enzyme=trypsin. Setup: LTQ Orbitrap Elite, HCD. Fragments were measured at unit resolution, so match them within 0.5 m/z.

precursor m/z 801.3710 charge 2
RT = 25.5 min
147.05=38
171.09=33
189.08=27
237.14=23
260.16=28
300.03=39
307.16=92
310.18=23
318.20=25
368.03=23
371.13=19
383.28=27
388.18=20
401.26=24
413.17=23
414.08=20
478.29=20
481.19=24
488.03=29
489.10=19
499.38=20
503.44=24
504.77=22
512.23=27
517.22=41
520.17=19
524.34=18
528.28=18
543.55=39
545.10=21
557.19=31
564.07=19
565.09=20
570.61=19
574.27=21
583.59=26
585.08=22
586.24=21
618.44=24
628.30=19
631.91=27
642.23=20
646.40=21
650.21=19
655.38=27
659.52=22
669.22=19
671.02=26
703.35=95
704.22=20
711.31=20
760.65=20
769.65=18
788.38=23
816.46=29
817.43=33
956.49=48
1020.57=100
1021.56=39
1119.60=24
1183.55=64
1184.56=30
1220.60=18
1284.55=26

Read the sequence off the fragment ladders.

The precursor's neutral mass is 1600.727 Da, given m/z 801.3710 and charge 2+.

With water plus a proton (19.018) as the starting point, the y ladder from the C-terminus reads:
y1 147.05: +128.03 = K/Q
y2 260.16: +113.11 = L/I
y3 388.18: +128.02 = K/Q
y4 517.22: +129.04 = E
y5 646.40: +129.18 = E
y6 703.35: +56.95 = G
y7 816.46: +113.11 = L/I
y9 1020.57: +204.11 = possibly C + T, or F + G, or G + M(+15.99) (order not shown)
y10 1183.55: +162.98 = Y
y11 1284.55: +101.00 = T
From: last y ion; to: whole peptide (MH+); difference: 317.18 = possibly M + W (order not shown)

Take a proton (1.007) as the start and read the b series from the N-terminus:
b2 189.08: +188.07 = possibly G + M, or S + T (order not shown)
b3 318.20: +129.12 = E
b(n) 956.49: +638.29 = an unresolved gap

So far the sequence reads {188.07}ETY{204.11}LGEE(K/Q)L(K/Q), with masses in place of the unread parts. L = Leu or Ile.

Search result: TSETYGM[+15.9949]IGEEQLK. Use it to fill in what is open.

188.07: TS, 188.080 by calculation
204.11: GM[+15.9949], 204.057 by calculation
Whole peptide: calculated 1600.729 Da, measured 1600.727.

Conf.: 0.99
Explained peaks: {"147.05": "y1", "171.09": "b2-H2O", "189.08": "b2", "260.16": "y2", "300.03": "b3-H2O", "318.20": "b3", "388.18": "y3", "517.22": "y4", "628.30": "y5-H2O", "646.40": "y5", "703.35": "y6", "704.22": "y6 iso1", "816.46": "y7", "956.49": "b9", "1020.57": "y9", "1021.56": "y9 iso1", "1183.55": "y10", "1184.56": "y10 iso1", "1284.55": "y11"}